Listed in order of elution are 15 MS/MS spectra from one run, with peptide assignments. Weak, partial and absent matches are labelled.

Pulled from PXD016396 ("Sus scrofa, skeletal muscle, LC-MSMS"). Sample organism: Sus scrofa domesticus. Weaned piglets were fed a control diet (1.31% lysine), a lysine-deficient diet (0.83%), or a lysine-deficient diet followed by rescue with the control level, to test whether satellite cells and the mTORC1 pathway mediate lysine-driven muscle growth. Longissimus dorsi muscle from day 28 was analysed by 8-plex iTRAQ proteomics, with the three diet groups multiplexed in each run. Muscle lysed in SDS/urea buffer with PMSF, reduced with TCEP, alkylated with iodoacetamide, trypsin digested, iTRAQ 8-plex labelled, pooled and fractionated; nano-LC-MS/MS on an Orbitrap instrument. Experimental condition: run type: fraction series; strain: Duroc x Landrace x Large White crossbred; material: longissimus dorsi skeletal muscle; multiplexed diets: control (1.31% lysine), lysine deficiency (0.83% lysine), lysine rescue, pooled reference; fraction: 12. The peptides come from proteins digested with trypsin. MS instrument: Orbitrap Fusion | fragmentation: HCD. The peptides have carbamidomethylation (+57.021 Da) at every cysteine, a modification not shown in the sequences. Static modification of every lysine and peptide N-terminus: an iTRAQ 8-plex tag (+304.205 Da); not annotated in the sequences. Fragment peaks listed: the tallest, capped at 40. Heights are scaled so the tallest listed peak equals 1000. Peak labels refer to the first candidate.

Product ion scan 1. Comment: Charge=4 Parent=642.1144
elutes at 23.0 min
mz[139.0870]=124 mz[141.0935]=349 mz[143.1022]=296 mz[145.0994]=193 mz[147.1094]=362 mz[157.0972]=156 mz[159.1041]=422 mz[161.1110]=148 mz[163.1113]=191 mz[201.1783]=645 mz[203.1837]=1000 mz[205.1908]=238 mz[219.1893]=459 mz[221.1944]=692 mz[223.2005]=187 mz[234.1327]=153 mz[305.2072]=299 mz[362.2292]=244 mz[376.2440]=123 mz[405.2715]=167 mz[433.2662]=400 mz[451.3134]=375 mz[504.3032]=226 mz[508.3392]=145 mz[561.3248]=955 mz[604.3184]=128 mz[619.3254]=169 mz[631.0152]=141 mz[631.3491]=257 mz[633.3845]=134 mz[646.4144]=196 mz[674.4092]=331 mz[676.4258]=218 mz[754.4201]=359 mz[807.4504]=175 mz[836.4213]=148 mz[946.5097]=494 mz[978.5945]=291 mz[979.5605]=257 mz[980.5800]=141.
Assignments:
| m/z | ion |
|---|---|
| 451.3134 | y1 +K |
| 676.4258 | y4 +AGP |
| 946.5097 | y13 2+ |
| 631.3491 | y13 3+ |
| 362.2292 | b1 +G |
| 433.2662 | b2 +A |
| 504.3032 | b3 +A |
| 561.3248 | b4 +G |
| 674.4092 | b5 +L |
| 405.2715 | a2 |
| 646.4144 | a5 |
| 305.2072 | tag ion |
Proposed peptide: GAAGLP[Oxidation]GP[Oxidation]KGDRGDAGPK (very low)

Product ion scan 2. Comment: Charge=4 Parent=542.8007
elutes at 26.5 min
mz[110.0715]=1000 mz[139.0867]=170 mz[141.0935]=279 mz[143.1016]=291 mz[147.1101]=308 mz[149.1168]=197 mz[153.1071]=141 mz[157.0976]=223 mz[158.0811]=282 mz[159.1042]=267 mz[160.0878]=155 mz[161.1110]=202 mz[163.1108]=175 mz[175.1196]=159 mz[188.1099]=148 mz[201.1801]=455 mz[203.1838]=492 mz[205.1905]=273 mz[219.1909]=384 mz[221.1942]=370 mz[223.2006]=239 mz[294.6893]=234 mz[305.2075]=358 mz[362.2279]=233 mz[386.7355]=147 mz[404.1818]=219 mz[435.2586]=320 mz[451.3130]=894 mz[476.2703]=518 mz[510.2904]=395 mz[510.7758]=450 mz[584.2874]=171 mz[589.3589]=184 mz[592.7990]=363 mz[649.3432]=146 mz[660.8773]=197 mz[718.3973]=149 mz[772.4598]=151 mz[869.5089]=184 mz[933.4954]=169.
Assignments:
| m/z | ion |
|---|---|
| 451.3130 | y1 +K |
| 294.6893 | y2 2+ +H |
| 772.4598 | y4 +PS |
| 386.7355 | y4 2+ |
| 869.5089 | y5 +P |
| 435.2586 | y5 2+ |
| 362.2279 | b1 +G |
| 476.2703 | b2 +N |
| 589.3589 | b3 +I |
| 718.3973 | b4 +E |
| 933.4954 | b6 +TN |
| 592.7990 | b8 2+ +HN |
| 649.3432 | b9 2+ +L |
| 584.2874 | b8-NH3 2+ |
| 110.0715 | immonium H |
Proposed peptide: GNIETNHNLPPSHK picked at isotope +2 (very high)
Mods: only the fixed ones | Intensity explained: 42% | Order not shown by the fragments: T5-N6, H7-N8, P11-S12

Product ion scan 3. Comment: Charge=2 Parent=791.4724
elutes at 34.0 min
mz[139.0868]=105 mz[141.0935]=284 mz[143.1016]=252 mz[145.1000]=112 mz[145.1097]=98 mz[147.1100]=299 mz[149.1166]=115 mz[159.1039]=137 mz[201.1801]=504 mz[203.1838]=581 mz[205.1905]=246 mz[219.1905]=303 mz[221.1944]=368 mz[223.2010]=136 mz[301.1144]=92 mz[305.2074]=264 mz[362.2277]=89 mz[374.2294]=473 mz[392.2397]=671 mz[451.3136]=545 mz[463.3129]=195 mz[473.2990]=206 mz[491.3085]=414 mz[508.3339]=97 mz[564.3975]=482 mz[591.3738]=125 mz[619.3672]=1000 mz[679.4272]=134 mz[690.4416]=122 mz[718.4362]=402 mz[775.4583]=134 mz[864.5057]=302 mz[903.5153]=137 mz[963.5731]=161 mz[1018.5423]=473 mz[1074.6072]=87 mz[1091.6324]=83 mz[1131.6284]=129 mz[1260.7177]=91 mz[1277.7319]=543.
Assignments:
| m/z | ion |
|---|---|
| 451.3136 | y1 +K |
| 564.3975 | y2 +L |
| 679.4272 | y3 +D |
| 864.5057 | y5 +GQ |
| 963.5731 | y6 +V |
| 1091.6324 | y7 +Q |
| 392.2397 | b1 +S |
| 491.3085 | b2 +V |
| 619.3672 | b3 +Q |
| 718.4362 | b4 +V |
| 775.4583 | b5 +G |
| 903.5153 | b6 +Q |
| 1018.5423 | b7 +D |
| 1131.6284 | b8 +L |
| 1074.6072 | y7-NH3 |
| 473.2990 | b2-H2O |
| 463.3129 | a2 |
| 591.3738 | a3 |
| 690.4416 | a4 |
| 301.1144 | GQD internal |
Proposed peptide: SVQVGQDLK (very high)
Mods: only the fixed ones | Mass error: -2.8 ppm | Intensity explained: 54% | Order not shown by the fragments: none

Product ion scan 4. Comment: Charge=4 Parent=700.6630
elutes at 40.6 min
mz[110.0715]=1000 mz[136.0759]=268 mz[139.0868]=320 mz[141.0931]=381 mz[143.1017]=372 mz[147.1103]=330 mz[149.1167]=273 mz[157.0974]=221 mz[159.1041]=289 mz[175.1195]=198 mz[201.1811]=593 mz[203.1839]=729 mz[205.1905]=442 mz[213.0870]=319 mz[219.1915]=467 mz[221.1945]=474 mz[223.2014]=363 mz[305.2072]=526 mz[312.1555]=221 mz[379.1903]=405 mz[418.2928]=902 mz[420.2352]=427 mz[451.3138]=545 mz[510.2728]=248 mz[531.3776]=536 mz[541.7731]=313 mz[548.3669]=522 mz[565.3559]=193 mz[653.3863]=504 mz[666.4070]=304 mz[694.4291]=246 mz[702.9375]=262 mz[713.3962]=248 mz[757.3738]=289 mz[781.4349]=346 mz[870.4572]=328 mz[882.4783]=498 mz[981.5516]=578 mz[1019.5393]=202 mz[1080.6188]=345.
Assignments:
| m/z | ion |
|---|---|
| 451.3138 | y1 +K |
| 548.3669 | y2 +P |
| 702.9375 | y7 2+ |
| 757.3738 | b4 |
| 379.1903 | b4 2+ |
| 870.4572 | b5 +I |
| 541.7731 | b7 2+ +PD |
| 694.4291 | y7-NH3 2+ |
| 312.1555 | PDV internal |
| 110.0715 | immonium H |
Proposed peptide: HGEEIPDVVLPQQAKPK picked at isotope +2 (high)
Mods: only the fixed ones | Intensity explained: 26% | Order not shown by the fragments: H1-E4, P6-D7, V8-L10, P11-K15

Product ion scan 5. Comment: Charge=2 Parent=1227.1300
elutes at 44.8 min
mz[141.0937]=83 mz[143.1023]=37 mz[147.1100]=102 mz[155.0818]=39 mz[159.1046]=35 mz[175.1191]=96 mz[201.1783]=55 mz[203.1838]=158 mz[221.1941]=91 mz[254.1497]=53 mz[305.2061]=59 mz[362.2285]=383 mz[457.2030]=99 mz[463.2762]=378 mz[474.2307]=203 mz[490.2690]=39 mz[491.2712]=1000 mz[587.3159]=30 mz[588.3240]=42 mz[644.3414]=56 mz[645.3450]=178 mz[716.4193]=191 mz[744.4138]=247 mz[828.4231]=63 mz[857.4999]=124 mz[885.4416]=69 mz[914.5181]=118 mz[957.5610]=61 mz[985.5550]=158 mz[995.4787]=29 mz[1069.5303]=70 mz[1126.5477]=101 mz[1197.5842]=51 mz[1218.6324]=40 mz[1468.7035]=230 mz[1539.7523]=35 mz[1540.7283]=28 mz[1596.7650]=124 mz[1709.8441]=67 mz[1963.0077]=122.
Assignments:
| m/z | ion |
|---|---|
| 175.1191 | y1 +R |
| 474.2307 | y4 +P[Oxidation]GE |
| 587.3159 | y5 +L |
| 644.3414 | y6 +G |
| 828.4231 | y8 +PS |
| 885.4416 | y9 +G |
| 1069.5303 | y11 +PS |
| 1126.5477 | y12 +G |
| 1197.5842 | y13 +A |
| 1468.7035 | y16 +P[Oxidation]GT |
| 1539.7523 | y17 +A |
| 1596.7650 | y18 +G |
| 1709.8441 | y19 +L |
| 1963.0077 | y22 +PGV |
| 362.2285 | b1 +G |
| 491.2712 | b2 +E |
| 588.3240 | b3 +P |
| 645.3450 | b4 +G |
| 744.4138 | b5 +V |
| 857.4999 | b6 +L |
| 914.5181 | b7 +G |
| 985.5550 | b8 +A |
| 457.2030 | y4-NH3 |
| 463.2762 | a2 |
| 716.4193 | a5 |
| 957.5610 | a8 |
| 1218.6324 | prec-NH3 2+ |
| 155.0818 | PG internal |
| 254.1497 | PGV internal |
Proposed peptide: GEPGVLGAP[Oxidation]GTAGPSGPSGLP[Oxidation]GER (moderate)

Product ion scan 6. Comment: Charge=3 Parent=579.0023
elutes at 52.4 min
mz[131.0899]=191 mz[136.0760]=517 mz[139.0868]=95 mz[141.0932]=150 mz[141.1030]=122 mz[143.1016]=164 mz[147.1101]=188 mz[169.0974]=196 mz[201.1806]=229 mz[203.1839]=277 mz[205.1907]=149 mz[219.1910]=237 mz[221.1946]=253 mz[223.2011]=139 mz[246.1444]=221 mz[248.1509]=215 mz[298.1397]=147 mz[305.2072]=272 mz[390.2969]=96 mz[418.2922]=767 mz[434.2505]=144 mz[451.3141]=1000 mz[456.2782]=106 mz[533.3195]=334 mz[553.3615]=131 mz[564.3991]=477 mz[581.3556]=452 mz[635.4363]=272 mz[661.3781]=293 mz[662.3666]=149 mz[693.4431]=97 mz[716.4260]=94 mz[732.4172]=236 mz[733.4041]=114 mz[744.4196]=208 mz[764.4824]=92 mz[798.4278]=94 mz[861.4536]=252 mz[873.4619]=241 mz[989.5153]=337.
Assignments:
| m/z | ion |
|---|---|
| 451.3141 | y1 +K |
| 564.3991 | y2 +L |
| 693.4431 | y3 +E |
| 764.4824 | y4 +A |
| 418.2922 | b1 +L |
| 581.3556 | b2 +Y |
| 744.4196 | b3 +Y |
| 873.4619 | b4 +E |
| 390.2969 | a1 |
| 553.3615 | a2 |
| 716.4260 | a3 |
| 141.1030 | PA-CO internal |
| 169.0974 | PA internal |
| 298.1397 | EPA internal |
| 136.0760 | immonium Y |
Proposed peptide: LYYEPAELK picked at isotope +1 (very high)
Mods: only the fixed ones | Intensity explained: 48% | Order not shown by the fragments: none

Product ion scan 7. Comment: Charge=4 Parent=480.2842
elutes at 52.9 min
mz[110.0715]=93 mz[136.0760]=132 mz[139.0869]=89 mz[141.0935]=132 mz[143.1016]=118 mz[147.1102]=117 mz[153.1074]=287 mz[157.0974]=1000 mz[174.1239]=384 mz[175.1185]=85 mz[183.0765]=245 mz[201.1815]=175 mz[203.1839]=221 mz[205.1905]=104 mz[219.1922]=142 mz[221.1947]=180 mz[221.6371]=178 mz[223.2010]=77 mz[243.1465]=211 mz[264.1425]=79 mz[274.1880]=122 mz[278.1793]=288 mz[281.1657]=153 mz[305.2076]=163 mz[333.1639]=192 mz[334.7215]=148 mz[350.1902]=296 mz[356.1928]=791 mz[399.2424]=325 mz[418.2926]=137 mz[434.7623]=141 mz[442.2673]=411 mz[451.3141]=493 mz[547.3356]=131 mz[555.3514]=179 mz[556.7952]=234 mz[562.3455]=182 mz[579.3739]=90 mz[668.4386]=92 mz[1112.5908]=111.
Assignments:
| m/z | ion |
|---|---|
| 451.3141 | y1 +K |
| 579.3739 | y2 +Q |
| 442.2673 | b1 +H |
| 221.6371 | b1 2+ |
| 555.3514 | b2 +L |
| 278.1793 | b2 2+ |
| 668.4386 | b3 +L |
| 334.7215 | b3 2+ |
| 399.2424 | b4 2+ +E |
| 434.7623 | b5 2+ +A |
| 1112.5908 | b7 +ED |
| 556.7952 | b7 2+ |
| 562.3455 | y2-NH3 |
| 110.0715 | immonium H |
Proposed peptide: HLLEAEDLLQK picked at isotope +1 (very high)
Mods: only the fixed ones | Intensity explained: 34% | Order not shown by the fragments: E6-D7

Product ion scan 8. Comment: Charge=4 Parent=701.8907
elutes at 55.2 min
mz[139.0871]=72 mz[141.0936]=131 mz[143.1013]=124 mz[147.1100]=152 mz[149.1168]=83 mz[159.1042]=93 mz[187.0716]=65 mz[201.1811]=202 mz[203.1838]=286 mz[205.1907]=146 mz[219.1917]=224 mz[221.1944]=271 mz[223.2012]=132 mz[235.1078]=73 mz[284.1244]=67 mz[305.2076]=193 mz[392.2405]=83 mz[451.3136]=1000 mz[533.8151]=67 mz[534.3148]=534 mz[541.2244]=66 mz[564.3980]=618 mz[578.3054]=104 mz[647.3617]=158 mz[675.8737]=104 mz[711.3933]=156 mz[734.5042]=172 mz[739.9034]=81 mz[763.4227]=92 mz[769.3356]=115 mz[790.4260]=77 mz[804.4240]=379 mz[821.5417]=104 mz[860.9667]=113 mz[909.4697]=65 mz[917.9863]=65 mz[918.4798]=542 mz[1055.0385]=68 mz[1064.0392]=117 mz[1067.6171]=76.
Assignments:
| m/z | ion |
|---|---|
| 451.3136 | y1 +K |
| 564.3980 | y2 +L |
| 734.5042 | y4 +GL |
| 821.5417 | y5 +S |
| 392.2405 | b1 +S |
| 578.3054 | b3 +GE |
| 1067.6171 | b5 +GK |
| 534.3148 | b5 2+ |
| 647.3617 | b7 2+ +PE |
| 675.8737 | b8 2+ +G |
| 711.3933 | b9 2+ +A |
| 739.9034 | b10 2+ +G |
| 804.4240 | b11 2+ +E |
| 860.9667 | b12 2+ +L |
| 918.4798 | b13 2+ +D |
| 1064.0392 | b16 2+ +FSG |
| 909.4697 | b13-H2O 2+ |
| 1055.0385 | b16-H2O 2+ |
| 187.0716 | GE internal |
| 235.1078 | FS internal |
| 284.1244 | PEG internal |
| 541.2244 | PEGAGE internal |
Proposed peptide: SGEGKPEGAGELDFSGLLK picked at isotope +1 (very high)
Mods: only the fixed ones | Intensity explained: 65% | Order not shown by the fragments: G2-E3, G4-K5, P6-E7

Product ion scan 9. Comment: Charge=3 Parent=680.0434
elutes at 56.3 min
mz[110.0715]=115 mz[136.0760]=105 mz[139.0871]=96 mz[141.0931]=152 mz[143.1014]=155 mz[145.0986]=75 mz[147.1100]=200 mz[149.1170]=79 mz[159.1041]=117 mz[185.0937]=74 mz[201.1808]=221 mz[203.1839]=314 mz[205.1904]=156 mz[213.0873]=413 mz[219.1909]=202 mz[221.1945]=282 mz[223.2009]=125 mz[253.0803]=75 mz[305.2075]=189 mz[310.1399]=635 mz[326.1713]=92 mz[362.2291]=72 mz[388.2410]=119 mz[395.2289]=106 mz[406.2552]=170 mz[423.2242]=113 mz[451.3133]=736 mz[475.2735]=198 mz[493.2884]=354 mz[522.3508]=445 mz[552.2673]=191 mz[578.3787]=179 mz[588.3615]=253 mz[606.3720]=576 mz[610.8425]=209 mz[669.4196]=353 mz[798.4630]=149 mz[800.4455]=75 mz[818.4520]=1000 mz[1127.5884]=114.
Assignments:
| m/z | ion |
|---|---|
| 451.3133 | y1 +K |
| 522.3508 | y2 +A |
| 669.4196 | y3 +F |
| 798.4630 | y4 +E |
| 610.8425 | y8 2+ |
| 406.2552 | b1 +T |
| 493.2884 | b2 +S |
| 606.3720 | b3 +L |
| 818.4520 | b5 +PD |
| 1127.5884 | b8 +PPD |
| 475.2735 | b2-H2O |
| 588.3615 | b3-H2O |
| 800.4455 | b5-H2O |
| 578.3787 | a3 |
| 213.0873 | PD internal |
| 310.1399 | PDP internal |
| 326.1713 | LPD internal |
| 423.2242 | LPDP internal |
Proposed peptide: TSLPDPPDIEFAK (very high)
Mods: only the fixed ones | Mass error: -7.8 ppm | Intensity explained: 65% | Order not shown by the fragments: P4-D5, P6-D8

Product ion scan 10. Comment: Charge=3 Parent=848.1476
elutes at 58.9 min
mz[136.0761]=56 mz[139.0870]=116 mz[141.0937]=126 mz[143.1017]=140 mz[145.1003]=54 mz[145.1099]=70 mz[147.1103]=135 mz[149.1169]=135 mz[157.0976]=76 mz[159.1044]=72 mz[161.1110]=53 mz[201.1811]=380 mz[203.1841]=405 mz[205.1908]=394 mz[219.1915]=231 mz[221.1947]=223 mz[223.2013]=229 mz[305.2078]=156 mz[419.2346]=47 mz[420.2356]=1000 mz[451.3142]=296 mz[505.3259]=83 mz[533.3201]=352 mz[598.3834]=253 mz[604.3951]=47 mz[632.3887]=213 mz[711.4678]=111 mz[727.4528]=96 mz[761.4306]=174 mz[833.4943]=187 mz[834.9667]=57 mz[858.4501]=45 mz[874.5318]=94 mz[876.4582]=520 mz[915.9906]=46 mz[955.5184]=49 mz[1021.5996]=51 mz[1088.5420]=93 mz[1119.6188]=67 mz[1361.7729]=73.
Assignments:
| m/z | ion |
|---|---|
| 451.3142 | y1 +K |
| 598.3834 | y2 +F |
| 711.4678 | y3 +I |
| 874.5318 | y4 +Y |
| 1021.5996 | y5 +F |
| 727.4528 | y6 2+ +K |
| 833.4943 | y8 2+ +PD |
| 955.5184 | y10 2+ +ED |
| 420.2356 | b1 +D |
| 533.3201 | b2 +I |
| 632.3887 | b3 +V |
| 761.4306 | b4 +E |
| 876.4582 | b5 +D |
| 1088.5420 | b7 +PD |
| 915.9906 | b10 2+ +KFY |
| 858.4501 | b5-H2O |
| 505.3259 | a2 |
| 604.3951 | a3 |
| 136.0761 | immonium Y |
Proposed peptide: DIVEDPDKFYIFK picked at isotope +1 (very high)
Mods: only the fixed ones | Intensity explained: 54% | Order not shown by the fragments: P6-D7

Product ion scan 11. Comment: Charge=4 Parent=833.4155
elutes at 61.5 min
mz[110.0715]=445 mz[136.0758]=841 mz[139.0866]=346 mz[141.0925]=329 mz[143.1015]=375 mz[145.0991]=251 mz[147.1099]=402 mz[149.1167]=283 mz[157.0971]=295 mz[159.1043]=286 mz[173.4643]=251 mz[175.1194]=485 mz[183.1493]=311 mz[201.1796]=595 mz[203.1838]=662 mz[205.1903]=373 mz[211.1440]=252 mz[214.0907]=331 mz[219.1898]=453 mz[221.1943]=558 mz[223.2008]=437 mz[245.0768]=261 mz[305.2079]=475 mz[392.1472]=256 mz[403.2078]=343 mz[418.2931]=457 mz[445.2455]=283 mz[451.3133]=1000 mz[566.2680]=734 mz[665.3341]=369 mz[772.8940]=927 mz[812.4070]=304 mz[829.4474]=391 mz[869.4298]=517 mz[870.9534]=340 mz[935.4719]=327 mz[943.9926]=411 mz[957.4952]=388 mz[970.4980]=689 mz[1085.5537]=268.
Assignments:
| m/z | ion |
|---|---|
| 175.1194 | y1 +R |
| 403.2078 | y4 +GGN |
| 566.2680 | y5 +Y |
| 665.3341 | y6 +V |
| 812.4070 | y7 +F |
| 869.4298 | y8 +G |
| 772.8940 | b8 2+ |
| 829.4474 | b9 2+ +I |
| 943.9926 | b12 2+ +TAG |
| 870.9534 | b10-H2O 2+ |
| 935.4719 | b12-NH3 2+ |
| 136.0758 | immonium Y |
Proposed peptide: NMKDEGFNITAGVDEETGFVYGGNR picked at isotope +2 (high)
Mods: only the fixed ones | Intensity explained: 35% | Order not shown by the fragments: N1-N8, T10-G12, V13-T17, G22-N24

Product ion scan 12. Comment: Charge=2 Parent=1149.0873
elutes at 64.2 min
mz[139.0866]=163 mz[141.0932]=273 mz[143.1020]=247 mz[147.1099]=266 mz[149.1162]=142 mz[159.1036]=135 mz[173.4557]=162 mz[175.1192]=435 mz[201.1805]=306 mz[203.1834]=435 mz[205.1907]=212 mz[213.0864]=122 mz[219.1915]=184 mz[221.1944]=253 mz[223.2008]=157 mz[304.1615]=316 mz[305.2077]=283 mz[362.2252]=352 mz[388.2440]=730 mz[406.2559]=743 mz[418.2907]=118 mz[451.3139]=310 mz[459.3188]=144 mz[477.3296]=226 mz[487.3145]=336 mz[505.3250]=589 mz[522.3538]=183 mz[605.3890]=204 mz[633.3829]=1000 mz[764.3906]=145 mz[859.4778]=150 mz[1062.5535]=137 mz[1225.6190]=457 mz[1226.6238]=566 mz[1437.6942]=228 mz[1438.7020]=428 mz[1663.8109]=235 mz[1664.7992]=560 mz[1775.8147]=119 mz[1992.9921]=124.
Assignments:
| m/z | ion |
|---|---|
| 175.1192 | y1 +R |
| 304.1615 | y2 +E |
| 764.3906 | y6 |
| 1062.5535 | y10 |
| 1225.6190 | y11 +Y |
| 1437.6942 | y13 +PD |
| 1663.8109 | y15 +PE |
| 406.2559 | b1 +T |
| 505.3250 | b2 +V |
| 633.3829 | b3 +Q |
| 859.4778 | b5 +PE |
| 1992.9921 | b16 |
| 487.3145 | b2-H2O |
| 477.3296 | a2 |
| 605.3890 | a3 |
| 213.0864 | PD internal |
| 1226.6238 | y11 iso1 |
| 1438.7020 | y13 iso1 |
Proposed peptide: TVQPEPDYGAAVAFLEER picked at isotope +1 (very high)
Mods: only the fixed ones | Intensity explained: 53% | Order not shown by the fragments: P4-E5, P6-D7, G9-V12, A13-E16

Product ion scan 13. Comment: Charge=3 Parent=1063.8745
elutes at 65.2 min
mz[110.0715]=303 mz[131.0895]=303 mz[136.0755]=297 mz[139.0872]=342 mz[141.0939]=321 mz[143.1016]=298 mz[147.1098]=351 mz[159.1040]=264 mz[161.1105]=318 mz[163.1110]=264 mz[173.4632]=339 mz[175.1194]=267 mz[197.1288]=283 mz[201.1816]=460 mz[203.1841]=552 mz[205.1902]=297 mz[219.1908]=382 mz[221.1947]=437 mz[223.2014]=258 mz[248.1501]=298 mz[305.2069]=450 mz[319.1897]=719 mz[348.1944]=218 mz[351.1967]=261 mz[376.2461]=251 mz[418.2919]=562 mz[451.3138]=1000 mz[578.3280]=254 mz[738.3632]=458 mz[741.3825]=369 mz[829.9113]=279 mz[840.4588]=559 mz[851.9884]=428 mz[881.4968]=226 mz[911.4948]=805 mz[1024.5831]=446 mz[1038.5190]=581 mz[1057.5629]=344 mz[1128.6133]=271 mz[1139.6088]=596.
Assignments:
| m/z | ion |
|---|---|
| 451.3138 | y1 +K |
| 376.2461 | b1 +A |
| 1038.5190 | b6 |
| 1139.6088 | y7-NH3 |
| 1057.5629 | prec-H2O 3+ |
| 136.0755 | immonium Y |
Proposed peptide: AM[Oxidation]LSWEPPLEDGGSEITNYIVDK picked at isotope +1 (very low) / AM[Oxidation]LSWEPPLEDGGSEITN[Deamidated]YIVDK (very low)
Either deamidation, or the instrument picked a heavier isotope.

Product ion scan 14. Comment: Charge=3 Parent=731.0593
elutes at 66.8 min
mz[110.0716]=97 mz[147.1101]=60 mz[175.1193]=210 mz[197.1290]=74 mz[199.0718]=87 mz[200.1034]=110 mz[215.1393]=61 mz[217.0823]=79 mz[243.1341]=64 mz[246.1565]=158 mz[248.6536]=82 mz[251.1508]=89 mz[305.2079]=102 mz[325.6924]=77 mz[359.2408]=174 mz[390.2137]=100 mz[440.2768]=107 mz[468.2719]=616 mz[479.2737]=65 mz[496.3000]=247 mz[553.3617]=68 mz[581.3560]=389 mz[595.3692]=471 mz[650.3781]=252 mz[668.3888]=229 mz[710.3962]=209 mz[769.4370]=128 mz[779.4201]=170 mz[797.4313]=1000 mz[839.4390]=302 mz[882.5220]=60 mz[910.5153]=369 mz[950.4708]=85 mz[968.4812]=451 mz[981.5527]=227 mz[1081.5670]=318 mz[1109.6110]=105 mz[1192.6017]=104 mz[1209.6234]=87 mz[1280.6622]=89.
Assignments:
| m/z | ion |
|---|---|
| 175.1193 | y1 +R |
| 246.1565 | y2 +A |
| 359.2408 | y3 +L |
| 496.3000 | y4 +H |
| 248.6536 | y4 2+ |
| 595.3692 | y5 +V |
| 710.3962 | y6 +D |
| 839.4390 | y7 +E |
| 968.4812 | y8 +E |
| 1081.5670 | y9 +L |
| 1209.6234 | y10 +Q |
| 1280.6622 | y11 +A |
| 468.2719 | b1 +Y |
| 581.3560 | b2 +L |
| 668.3888 | b3 +S |
| 797.4313 | b4 +E |
| 910.5153 | b5 +L |
| 981.5527 | b6 +A |
| 1109.6110 | b7 +Q |
| 479.2737 | y4-NH3 |
| 950.4708 | y8-H2O |
| 1192.6017 | y10-NH3 |
| 650.3781 | b3-H2O |
| 779.4201 | b4-H2O |
| 440.2768 | a1 |
| 553.3617 | a2 |
| 769.4370 | a4 |
| 882.5220 | a5 |
| 199.0718 | SE-H2O internal |
| 200.1034 | AQ internal |
| 215.1393 | EL-CO internal |
| 217.0823 | SE internal |
| 243.1341 | EL internal |
| 251.1508 | HL internal |
| 110.0716 | immonium H |
Proposed peptide: YLSELAQLEEDVHLAR picked at isotope +1 (very high)
Mods: only the fixed ones | Intensity explained: 95% | Order not shown by the fragments: none

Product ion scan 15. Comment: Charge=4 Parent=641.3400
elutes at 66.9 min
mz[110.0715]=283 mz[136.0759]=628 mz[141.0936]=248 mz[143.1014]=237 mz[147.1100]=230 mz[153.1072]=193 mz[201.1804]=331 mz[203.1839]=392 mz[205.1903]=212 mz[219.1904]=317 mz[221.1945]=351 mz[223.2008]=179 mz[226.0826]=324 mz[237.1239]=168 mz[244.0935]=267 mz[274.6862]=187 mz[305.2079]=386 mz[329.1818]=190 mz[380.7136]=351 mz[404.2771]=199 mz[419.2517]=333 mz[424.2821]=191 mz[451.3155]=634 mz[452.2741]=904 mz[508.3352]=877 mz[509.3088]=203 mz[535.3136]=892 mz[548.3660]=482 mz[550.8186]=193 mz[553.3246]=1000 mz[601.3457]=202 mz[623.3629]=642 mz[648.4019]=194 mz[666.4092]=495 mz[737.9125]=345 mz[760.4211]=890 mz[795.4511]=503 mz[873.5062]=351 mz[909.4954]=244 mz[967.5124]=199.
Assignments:
| m/z | ion |
|---|---|
| 451.3155 | y1 +K |
| 508.3352 | y2 +G |
| 623.3629 | y3 +D |
| 760.4211 | y4 +H |
| 380.7136 | y4 2+ |
| 873.5062 | y5 +I |
| 550.8186 | y7 2+ +VQ |
| 601.3457 | y8 2+ +T |
| 452.2741 | b1 +F |
| 553.3246 | b2 +T |
| 666.4092 | b3 +I |
| 795.4511 | b4 +E |
| 909.4954 | b5 +N |
| 535.3136 | b2-H2O |
| 648.4019 | b3-H2O |
| 424.2821 | a1 |
| 226.0826 | EN-H2O internal |
| 244.0935 | EN internal |
| 329.1818 | TVQ internal |
| 110.0715 | immonium H |
| 136.0759 | immonium Y |
Proposed peptide: FTIENEGTYTVQIHDGK picked at isotope +2 (very high)
Mods: only the fixed ones | Intensity explained: 66% | Order not shown by the fragments: E6-Y9, V11-Q12